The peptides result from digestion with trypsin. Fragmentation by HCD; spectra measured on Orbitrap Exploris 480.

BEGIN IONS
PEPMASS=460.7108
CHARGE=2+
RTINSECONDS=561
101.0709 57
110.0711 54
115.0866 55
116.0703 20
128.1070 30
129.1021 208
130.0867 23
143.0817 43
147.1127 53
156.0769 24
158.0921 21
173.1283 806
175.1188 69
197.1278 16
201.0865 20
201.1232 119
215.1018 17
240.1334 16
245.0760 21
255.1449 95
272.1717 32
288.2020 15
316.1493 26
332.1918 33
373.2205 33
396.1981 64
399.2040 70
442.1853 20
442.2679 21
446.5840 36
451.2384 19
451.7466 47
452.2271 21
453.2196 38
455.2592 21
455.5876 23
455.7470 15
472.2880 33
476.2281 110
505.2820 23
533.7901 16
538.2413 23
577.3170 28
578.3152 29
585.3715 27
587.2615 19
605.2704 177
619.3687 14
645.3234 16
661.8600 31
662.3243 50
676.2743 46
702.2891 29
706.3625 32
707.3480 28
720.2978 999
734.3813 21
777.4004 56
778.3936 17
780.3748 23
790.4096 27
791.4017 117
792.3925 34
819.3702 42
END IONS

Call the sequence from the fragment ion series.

Precursor record: m/z 460.7108 | charge 2+ | neutral mass 919.407 Da.

With water plus a proton (19.018) as the starting point, the y ladder from the C-terminus reads:
y1 175.1188: +156.1010 = R
y2 272.1717: +97.0529 = P
y3 373.2205: +101.0488 = T
y4 476.2281: +103.0076 = C
y5 605.2704: +129.0423 = E
y6 720.2978: +115.0274 = D
y7 819.3702: +99.0724 = V
Step from the last y ion to MH+: 101.04 = T

Series: b; read from: N-terminus; start: a proton (1.007):
b2 201.1232: +200.1159 = possibly L/I + S, or T + V (order not shown)
b3 316.1493: +115.0261 = D

So the match is TVDECTPR, and its mass works out to 919.407 Da.

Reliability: almost certain
Fragment ions:
y_6: 720.30
a_2: 173.13
y_5: 605.27
b_2: 201.12
y_4: 476.23
y_2-NH3: 255.14
y_1: 175.12
y_7: 819.37
y_3: 373.22
y_2: 272.17
y_6-H2O: 702.29
b_3: 316.15
int(DE): 245.08
y_1-NH3: 158.09
y_5-H2O: 587.26
int(VD): 215.10